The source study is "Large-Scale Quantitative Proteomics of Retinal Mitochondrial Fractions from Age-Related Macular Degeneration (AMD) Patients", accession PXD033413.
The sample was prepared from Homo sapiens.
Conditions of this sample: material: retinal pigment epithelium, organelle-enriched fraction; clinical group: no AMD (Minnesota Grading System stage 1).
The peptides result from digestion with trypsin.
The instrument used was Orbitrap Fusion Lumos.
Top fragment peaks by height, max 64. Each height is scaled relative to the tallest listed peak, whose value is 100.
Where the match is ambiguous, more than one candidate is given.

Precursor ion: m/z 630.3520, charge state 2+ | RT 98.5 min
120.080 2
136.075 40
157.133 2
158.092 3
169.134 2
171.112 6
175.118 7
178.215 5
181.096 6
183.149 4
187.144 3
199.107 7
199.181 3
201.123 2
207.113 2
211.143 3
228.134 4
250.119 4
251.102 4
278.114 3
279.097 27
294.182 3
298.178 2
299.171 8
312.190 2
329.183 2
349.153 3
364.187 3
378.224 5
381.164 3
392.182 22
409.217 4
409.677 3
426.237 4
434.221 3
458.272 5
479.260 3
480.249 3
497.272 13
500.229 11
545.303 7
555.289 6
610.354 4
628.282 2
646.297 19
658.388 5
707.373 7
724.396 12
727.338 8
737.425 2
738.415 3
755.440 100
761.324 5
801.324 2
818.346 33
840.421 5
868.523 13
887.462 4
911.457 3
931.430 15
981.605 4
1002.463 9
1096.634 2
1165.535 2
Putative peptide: YDILPLSPVSR (very high)
Chemical formula: C58H94N14O17 | Monoisotopic mass: 1258.6921 Da | Error: -2.1 ppm | Explained intensity: 51% | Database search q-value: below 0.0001 | Protein: CTD nuclear envelope phosphatase 1 (CTDNEP1, O95476) | Location: 43-53 | Protein's organism: Homo sapiens | Residues the ladder does not order: P8-S10
Fragment ions:
120.080 2 ?
136.075 40 imm Y
157.133 2 ?
158.092 3 y1-NH3
169.134 2 ?
171.112 6 ?
175.118 7 y1
178.215 5 ?
181.096 6 ?
183.149 4 int(LP-CO)
187.144 3 ?
199.107 7 ?
199.181 3 ?
201.123 2 int(LS)
207.113 2 ?
211.143 3 int(LP)
228.134 4 ?
250.119 4 ?
251.102 4 a2
278.114 3 ?
279.097 27 b2
294.182 3 ?
298.178 2 int(PLS)
299.171 8 ?
312.190 2 ?
329.183 2 ?
349.153 3 ?
364.187 3 a3
378.224 5 y7(2+)
381.164 3 ?
392.182 22 b3
409.217 4 ?
409.677 3 ?
426.237 4 ?
434.221 3 ?
458.272 5 y4
479.260 3 ?
480.249 3 ?
497.272 13 ?
500.229 11 ?
545.303 7 y5
555.289 6 ?
610.354 4 ?
628.282 2 ?
646.297 19 ?
658.388 5 y6
707.373 7 ?
724.396 12 ?
727.338 8 ?
737.425 2 y7-H2O
738.415 3 y7-NH3
755.440 100 y7
761.324 5 ?
801.324 2 ?
818.346 33 ?
840.421 5 ?
868.523 13 y8
887.462 4 ?
911.457 3 ?
931.430 15 ?
981.605 4 y9
1002.463 9 ?
1096.634 2 y10
1165.535 2 ?